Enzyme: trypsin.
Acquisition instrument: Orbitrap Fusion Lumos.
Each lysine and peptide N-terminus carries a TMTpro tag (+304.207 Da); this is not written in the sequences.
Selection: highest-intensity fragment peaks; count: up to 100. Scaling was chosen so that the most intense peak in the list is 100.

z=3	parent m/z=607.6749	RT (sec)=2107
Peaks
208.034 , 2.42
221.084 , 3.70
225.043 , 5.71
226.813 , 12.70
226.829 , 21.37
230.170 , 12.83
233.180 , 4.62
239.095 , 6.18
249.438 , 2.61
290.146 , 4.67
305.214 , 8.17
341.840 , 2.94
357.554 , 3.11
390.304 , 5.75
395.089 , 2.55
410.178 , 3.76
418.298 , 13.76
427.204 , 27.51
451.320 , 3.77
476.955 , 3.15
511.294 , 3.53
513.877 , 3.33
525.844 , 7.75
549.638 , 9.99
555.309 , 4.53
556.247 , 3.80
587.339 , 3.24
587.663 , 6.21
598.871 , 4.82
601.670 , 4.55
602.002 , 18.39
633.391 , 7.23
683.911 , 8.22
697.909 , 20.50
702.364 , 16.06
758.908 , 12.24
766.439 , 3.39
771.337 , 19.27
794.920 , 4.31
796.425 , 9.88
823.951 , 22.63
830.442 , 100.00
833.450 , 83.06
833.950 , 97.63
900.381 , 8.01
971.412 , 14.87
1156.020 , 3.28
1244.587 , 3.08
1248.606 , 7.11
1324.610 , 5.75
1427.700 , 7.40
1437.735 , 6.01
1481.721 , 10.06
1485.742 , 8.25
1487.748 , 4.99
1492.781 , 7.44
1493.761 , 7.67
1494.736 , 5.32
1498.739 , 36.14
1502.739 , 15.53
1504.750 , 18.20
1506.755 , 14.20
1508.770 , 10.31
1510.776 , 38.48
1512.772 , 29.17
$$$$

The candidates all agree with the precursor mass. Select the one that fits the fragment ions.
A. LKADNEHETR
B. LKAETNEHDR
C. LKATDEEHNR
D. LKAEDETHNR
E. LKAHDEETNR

The answer is B, LKAETNEHDR. b and y ions with a match: 5 for A, 13 for B, 5 for C, 7 for D and 5 for E.

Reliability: very high
Peak annotations: 290.146: y2, 305.214: whole tag, 390.304: a1, 410.178: y3-NH3, 418.298: b1, 427.204: y3, 525.844: b4(2+), 556.247: y4, 601.670: precursor-H2O(3+), 602.002: precursor-NH3(3+), 633.391: b6(2+), 697.909: b7(2+), 702.364: y9(2+), 766.439: b8(2+), 771.337: y6, 823.951: b9(2+), 900.381: y7, 971.412: y8